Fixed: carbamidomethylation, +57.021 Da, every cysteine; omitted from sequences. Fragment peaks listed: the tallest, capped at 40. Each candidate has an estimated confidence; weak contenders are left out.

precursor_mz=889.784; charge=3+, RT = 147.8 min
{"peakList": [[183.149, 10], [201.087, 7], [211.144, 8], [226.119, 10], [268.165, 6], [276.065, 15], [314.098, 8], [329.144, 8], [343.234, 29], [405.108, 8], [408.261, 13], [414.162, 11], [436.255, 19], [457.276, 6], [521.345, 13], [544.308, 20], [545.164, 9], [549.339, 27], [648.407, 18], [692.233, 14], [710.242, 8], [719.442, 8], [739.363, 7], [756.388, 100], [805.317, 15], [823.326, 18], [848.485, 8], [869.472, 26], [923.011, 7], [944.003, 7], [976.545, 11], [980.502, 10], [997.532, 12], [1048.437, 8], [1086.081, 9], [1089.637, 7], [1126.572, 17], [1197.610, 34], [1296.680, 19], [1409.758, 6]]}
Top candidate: DCEGTFLPAGPLLVAEQLPDSNPVK
How sure: high
Not ruled out: n/a
Cleavages seen: 15 of 24; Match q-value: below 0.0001; Stretches of unproven order: D1-C2, G4-F6, P8-G10, P11-L12, P19-D20, P23-K25
Peak labels: 343.23: y3; 457.28: y4; 544.31: y5; 756.39: y7; 869.47: y8; 997.53: y9; 1126.57: y10; 1197.61: y11; 1296.68: y12; 1409.76: y13; 923.01: y18²⁺; 276.07: b2; 405.11: b3; 710.24: b6; 823.33: b7; 1048.44: b10; 739.36: y7-NH3; 980.50: y9-NH3; 545.16: b5-H2O; 692.23: b6-H2O; 805.32: b7-H2O; 183.15: internal LP-CO; 201.09: internal AE; 211.14: internal LP; 226.12: internal PAG; 268.17: internal GPL; 329.14: internal AEQ; 414.16: internal PDSN; 436.26: internal PAGPL; 549.34: internal PAGPLL

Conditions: The biological source of the sample is Cupriavidus metallidurans CH34. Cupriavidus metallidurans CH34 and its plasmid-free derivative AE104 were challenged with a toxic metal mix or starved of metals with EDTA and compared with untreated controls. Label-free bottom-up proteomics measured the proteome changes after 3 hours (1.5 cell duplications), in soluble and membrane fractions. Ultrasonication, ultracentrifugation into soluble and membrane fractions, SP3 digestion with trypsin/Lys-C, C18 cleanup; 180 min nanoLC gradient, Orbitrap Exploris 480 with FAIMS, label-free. Sample conditions: medium: Tris-buffered mineral salt medium with sodium gluconate. Protein digestion was performed with trypsin. Fragmentation: HCD; instrument: Orbitrap Exploris 480.